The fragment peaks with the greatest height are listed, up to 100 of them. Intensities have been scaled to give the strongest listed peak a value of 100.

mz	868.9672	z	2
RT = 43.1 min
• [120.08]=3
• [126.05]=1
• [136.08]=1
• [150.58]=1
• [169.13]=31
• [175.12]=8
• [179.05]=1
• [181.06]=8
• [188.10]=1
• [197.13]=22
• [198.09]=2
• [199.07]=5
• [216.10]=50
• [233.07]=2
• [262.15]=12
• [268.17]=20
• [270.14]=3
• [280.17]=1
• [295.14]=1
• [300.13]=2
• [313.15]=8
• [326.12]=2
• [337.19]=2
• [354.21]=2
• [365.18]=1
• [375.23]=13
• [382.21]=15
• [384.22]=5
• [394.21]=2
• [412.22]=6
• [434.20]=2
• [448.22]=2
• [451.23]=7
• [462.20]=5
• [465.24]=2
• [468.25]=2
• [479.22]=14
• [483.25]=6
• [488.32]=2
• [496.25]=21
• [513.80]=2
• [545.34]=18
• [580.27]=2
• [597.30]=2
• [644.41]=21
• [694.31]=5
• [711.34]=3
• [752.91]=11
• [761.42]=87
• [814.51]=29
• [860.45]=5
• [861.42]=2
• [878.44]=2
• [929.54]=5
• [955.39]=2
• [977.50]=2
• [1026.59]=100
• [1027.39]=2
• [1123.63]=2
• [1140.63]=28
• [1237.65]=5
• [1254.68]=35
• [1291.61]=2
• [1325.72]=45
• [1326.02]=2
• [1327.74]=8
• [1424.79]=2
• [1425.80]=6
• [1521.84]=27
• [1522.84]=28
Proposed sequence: SQPVANNPN[Deamidated]GIVGLLSR
ID confidence: near certain
Next best: none found
PTMs: deamidation on N9 | Elemental formula: C74H125N23O25 | Error: -1.1 ppm | Backbone bonds with an ion: 14 of 16 | Species: Nezara viridula | Order not shown by the fragments: S1-Q2, G10-I11
Assigned peaks:
| m/z | ion |
|---|---|
| 175.12 | y1 |
| 262.15 | y2 |
| 375.23 | y3 |
| 488.32 | y4 |
| 545.34 | y5 |
| 644.41 | y6 |
| 814.51 | y8 |
| 929.54 | y9 |
| 1026.59 | y10 |
| 513.80 | y10++ |
| 1140.63 | y11 |
| 1254.68 | y12 |
| 1325.72 | y13 |
| 1424.79 | y14 |
| 1521.84 | y15 |
| 761.42 | y15++ |
| 216.10 | b2 |
| 313.15 | b3 |
| 412.22 | b4 |
| 483.25 | b5 |
| 597.30 | b6 |
| 711.34 | b7 |
| 1237.65 | y12-NH3 |
| 752.91 | y15-NH3++ |
| 198.09 | b2-H2O |
| 199.07 | b2-NH3 |
| 295.14 | b3-H2O |
| 394.21 | b4-H2O |
| 465.24 | b5-H2O |
| 580.27 | b6-NH3 |
| 694.31 | b7-NH3 |
| 188.10 | a2 |
| 384.22 | a4 |
| 860.45 | p-NH3++ |
| 169.13 | internal PV-CO |
| 197.13 | internal PV |
| 268.17 | internal PVA |
| 300.13 | internal ANN |
| 382.21 | internal PVAN |
| 496.25 | internal PVANN |
| 1522.84 | y15 13C |

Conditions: Sample organism: Nezara viridula. Experimental condition: material: salivary glands; sex and stage: mature female; extract: soluble protein extract, trypsin digest. The sample was digested using trypsin. Acquisition was done on Q Exactive Plus.